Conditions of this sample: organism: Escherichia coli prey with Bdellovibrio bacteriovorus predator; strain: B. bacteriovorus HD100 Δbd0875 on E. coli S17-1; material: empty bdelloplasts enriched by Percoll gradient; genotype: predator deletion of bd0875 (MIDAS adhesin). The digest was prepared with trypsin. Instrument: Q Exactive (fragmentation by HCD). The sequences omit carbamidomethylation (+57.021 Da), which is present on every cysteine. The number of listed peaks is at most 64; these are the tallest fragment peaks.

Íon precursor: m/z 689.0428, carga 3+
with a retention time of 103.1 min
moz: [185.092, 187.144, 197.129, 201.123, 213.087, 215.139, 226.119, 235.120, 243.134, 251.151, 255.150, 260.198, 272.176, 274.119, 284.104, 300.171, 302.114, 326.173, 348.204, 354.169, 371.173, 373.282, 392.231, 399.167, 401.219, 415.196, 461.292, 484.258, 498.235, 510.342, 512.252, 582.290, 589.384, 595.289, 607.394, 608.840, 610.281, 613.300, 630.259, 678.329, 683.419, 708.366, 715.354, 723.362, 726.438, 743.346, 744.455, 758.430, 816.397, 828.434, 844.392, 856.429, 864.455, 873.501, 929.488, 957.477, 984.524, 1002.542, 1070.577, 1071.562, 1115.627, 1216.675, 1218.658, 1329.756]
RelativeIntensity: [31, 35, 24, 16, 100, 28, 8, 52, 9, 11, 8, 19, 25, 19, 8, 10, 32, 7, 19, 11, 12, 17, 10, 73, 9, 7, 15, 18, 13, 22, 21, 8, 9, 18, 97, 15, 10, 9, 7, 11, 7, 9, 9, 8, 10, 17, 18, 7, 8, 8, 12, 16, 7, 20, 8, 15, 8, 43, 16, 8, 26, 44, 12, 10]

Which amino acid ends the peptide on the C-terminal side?
K, lysine.

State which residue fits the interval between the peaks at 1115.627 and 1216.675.
The two peaks differ by 101.048; this matches threonine (T), residue mass 101.048.

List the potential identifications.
{"(pyro)-QILPDWLTIEEHPHLLK": "99%"}

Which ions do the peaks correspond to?
260.198 y2, 373.282 y3, 187.144 y3++, 510.342 y4, 607.394 y5, 744.455 y6, 873.501 y7, 1002.542 y8, 1115.627 y9, 1216.675 y10, 608.840 y10++, 1329.756 y11, 758.430 y12++, 864.455 y14++, 984.524 y8-H2O, 197.129 a2, 326.173 internal-LPD, 348.204 internal-PHL, 399.167 internal-PDW, 401.219 internal-WLT, 415.196 internal-DWL, 461.292 internal-PHLL, 512.252 internal-LPDW, 613.300 internal-PDWLT